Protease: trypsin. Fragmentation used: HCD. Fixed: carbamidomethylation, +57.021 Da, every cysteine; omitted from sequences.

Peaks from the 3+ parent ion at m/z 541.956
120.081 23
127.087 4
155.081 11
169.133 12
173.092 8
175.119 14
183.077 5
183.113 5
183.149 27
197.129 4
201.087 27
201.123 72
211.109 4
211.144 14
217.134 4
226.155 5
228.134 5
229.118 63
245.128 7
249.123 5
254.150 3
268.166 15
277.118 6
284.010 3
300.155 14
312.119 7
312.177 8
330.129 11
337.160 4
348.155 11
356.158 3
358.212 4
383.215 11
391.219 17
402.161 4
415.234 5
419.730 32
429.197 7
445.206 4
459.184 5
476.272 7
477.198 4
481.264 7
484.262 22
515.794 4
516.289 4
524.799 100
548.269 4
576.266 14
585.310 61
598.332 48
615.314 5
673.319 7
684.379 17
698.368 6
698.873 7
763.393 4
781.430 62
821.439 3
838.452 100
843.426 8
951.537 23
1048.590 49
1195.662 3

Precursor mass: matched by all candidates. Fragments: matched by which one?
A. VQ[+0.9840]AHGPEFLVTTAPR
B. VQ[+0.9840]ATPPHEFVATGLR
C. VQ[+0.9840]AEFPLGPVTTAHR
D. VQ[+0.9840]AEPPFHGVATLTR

(C)
Per candidate, the matched b and y ions number 4 for A, 4 for B, 23 for C and 7 for D.

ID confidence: confident
What each peak is:
mz,ion
175.12,y1
312.18,y2
383.22,y3
484.26,y4
585.31,y5
684.38,y6
781.43,y7
391.22,y7++
838.45,y8
419.73,y8++
951.54,y9
476.27,y9++
1048.59,y10
524.80,y10++
1195.66,y11
598.33,y11++
698.37,y13++
229.12,b2
300.16,b3
429.20,b4
576.27,b5
673.32,b6
843.43,b8
515.79,y10-H2O++
516.29,y10-NH3++
211.11,b2-H2O
201.12,a2
548.27,a5
127.09,int GP-CO
155.08,int GP
169.13,int PV-CO
173.09,int TA
183.15,int PL-CO
197.13,int PV
201.09,int Q[+0.9840]A
211.14,int PL
217.13,int FP-CO
245.13,int FP
249.12,int EF-CO
254.15,int GPV
268.17,int PLG
277.12,int EF
312.12,int Q[+0.9840]AE-H2O
330.13,int Q[+0.9840]AE
348.16,int AEF
358.21,int FPL
415.23,int FPLG
445.21,int AEFP
477.20,int Q[+0.9840]AEF
120.08,immonium F
698.87,y13++ isotope